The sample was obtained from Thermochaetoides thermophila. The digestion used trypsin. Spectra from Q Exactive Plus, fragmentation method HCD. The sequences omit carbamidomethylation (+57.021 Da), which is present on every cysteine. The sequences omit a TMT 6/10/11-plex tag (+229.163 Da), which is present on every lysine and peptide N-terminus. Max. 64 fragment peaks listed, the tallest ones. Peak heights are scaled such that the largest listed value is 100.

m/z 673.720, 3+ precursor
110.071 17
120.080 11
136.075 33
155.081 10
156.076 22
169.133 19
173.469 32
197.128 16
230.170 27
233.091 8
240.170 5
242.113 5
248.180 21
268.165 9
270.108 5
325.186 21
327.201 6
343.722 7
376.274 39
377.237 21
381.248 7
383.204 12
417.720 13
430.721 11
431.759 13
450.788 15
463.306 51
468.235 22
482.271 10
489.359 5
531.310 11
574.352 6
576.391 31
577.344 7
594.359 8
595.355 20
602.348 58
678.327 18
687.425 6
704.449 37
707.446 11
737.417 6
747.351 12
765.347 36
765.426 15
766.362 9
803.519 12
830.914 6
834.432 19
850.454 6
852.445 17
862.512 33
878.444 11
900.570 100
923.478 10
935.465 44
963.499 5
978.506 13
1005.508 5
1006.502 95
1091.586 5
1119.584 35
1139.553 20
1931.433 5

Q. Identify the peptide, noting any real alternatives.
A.
* FN[+0.9840]ADSIGAIPVQLSK | 0.95

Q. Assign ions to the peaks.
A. imm F (120.08), internal-PV-28 (169.13), internal-PV (197.13), cleaved tag (230.17), internal-PVQ (325.19), y4-18^2+ (343.72), y1 (376.27), b1 (377.24), internal-AIPV (381.25), y6^2+ (450.79), y2 (463.31), y3 (576.39), b4 (678.33), y4-17 (687.43), y4 (704.45), b5-18 (747.35), y5 (803.52), b6 (878.44), y6 (900.57), b7 (935.47), a8 (978.51), b8 (1006.50), a9 (1091.59), b9 (1119.58)

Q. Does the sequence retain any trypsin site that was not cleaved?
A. Missed sites: 0.

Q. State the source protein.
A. Ribosome recycling factor domain-containing protein (CTHT_0057350, G0SCI5, Chaetomium thermophilum), residues 132 to 146.

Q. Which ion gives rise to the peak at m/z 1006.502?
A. m/z 1006.502 = b8; the first 8 residues (FNADSIGA), charge 1+.

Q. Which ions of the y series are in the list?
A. y1, y2, y3, y4, y5 and y6.